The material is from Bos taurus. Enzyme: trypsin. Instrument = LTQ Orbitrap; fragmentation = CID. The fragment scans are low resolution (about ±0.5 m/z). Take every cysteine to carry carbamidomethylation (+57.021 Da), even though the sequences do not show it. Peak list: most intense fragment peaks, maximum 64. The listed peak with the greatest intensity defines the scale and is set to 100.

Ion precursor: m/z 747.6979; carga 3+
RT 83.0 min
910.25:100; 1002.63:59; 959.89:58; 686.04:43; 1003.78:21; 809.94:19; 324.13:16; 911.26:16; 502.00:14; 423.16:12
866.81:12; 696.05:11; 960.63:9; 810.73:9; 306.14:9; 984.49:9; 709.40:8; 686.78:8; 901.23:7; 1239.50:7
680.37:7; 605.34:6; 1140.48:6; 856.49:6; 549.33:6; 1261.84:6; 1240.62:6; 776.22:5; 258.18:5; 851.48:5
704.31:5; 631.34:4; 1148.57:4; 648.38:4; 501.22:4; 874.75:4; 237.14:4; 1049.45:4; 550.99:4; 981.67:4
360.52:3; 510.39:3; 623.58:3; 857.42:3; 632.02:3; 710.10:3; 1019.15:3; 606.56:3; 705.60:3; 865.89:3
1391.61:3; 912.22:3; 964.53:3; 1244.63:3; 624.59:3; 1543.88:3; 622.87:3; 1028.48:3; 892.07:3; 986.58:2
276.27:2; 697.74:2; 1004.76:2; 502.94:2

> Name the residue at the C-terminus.
Lysine (K)

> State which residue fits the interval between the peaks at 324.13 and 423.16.
Between the peaks lies a gap of 99.03, matching valine (V), for which the residue mass is 99.07.

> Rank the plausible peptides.
DAHVSIVEECVPEKVSGEEK (99%)

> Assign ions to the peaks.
[(910.25, "y_16^2"), (1002.63, "y_9"), (959.89, "y_17^2"), (686.04, "y_18^3"), (1003.78, "y_9 iso1"), (809.94, "y_14^2"), (324.13, "b_3"), (502.00, "y_9^2"), (423.16, "b_4"), (866.81, "y_15^2"), (696.05, "y_12^2"), (306.14, "b_3-H2O"), (984.49, "y_9-H2O"), (686.78, "y_12-H2O^2"), (1239.50, "b_11"), (605.34, "b_6-H2O"), (1140.48, "b_10"), (549.33, "y_5"), (1240.62, "b_11 iso1"), (258.18, "y_2-H2O"), (851.48, "b_8"), (704.31, "b_7-H2O"), (648.38, "y_6"), (276.27, "y_2")]

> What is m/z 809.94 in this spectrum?
You are looking at y_14^2 at m/z 809.94, which corresponds to the last 14 residues (VEECVPEKVSGEEK), charge 2+.